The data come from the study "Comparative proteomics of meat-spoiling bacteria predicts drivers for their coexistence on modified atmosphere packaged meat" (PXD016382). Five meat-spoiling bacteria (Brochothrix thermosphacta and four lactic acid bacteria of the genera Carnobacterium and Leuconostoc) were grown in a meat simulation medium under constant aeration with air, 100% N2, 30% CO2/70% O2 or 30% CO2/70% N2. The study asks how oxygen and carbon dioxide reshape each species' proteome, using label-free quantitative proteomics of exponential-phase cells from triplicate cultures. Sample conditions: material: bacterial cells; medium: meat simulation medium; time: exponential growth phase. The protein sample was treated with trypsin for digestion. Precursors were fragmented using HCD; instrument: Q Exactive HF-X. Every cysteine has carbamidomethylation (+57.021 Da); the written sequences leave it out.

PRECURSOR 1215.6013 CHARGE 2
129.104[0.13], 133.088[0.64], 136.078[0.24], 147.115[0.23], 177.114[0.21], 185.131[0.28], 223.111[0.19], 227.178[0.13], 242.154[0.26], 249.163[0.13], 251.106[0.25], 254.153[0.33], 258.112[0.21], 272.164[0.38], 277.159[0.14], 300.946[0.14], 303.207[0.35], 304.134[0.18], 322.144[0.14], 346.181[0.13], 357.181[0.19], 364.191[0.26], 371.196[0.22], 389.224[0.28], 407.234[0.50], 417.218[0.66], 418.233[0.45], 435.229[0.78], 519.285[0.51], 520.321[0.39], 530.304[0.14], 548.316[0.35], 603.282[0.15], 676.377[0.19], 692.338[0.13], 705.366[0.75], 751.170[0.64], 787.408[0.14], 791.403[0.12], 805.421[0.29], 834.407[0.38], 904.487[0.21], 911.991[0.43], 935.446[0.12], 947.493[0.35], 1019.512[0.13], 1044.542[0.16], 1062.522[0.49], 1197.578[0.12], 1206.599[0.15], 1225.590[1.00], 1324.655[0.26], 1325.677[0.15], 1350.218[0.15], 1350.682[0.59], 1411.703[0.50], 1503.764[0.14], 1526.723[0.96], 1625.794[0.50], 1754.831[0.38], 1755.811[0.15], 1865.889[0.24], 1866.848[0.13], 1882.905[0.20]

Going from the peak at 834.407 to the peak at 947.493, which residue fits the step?
Taking the difference yields 113.086, in agreement with leucine or isoleucine (L/I), residue mass 113.084.

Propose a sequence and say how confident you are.
LASYIQEVDSVYDLEWTN[+0.9840]GVK
Match probability: 99%

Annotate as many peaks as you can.
| m/z | ion |
|---|---|
| 1225.590 | y10 |
| 1526.723 | y13 |
| 435.229 | b4 |
| 705.366 | y6 |
| 417.218 | b4-H2O |
| 1350.682 | b12-H2O |
| 519.285 | y5 |
| 407.234 | a4 |
| 1411.703 | y12 |
| 1625.794 | y14 |
| 1062.522 | y9 |
| 418.233 | y4 |
| 520.321 | a5 |
| 1754.831 | y15 |
| 272.164 | b3 |
| 834.407 | y7 |
| 303.207 | y3 |
| 947.493 | y8 |
| 548.316 | b5 |
| 254.153 | b3-H2O |
| 805.421 | b7 |
| 185.131 | b2 |
| 242.154 | int IQ |
| 1324.655 | y11 |
| 364.191 | int SYI |
| 251.106 | int SY |
| 1865.889 | y16-NH3 |
| 136.078 | imm(Y) |
| 147.115 | y1 |
| 371.196 | int IQE |
| 258.112 | int QE |
| 904.487 | b8 |
| 1882.905 | y16 |
| 676.377 | b6 |
| 357.181 | int QEV |
| 223.111 | int SY-CO |
| 304.134 | int ASY-H2O |
| 1206.599 | precursor-H2O²⁺ |
| 277.159 | int YI |
| 530.304 | b5-H2O |
| 787.408 | b7-H2O |
| 322.144 | int ASY |
| 129.104 | y1-H2O |
| 346.181 | int SYI-H2O |
| 1019.512 | b9 |
| 249.163 | int YI-CO |

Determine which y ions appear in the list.
y1, y3, y4, y5, y6, y7, y8, y9, y10, y11, y12, y13, y14, y15 and y16.

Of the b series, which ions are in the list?
b2, b3, b4, b5, b6, b7, b8 and b9.

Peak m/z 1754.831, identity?
m/z 1754.831, ion y15, the last 15 residues (EVDSVYDLEWTNGVK), charge 1+.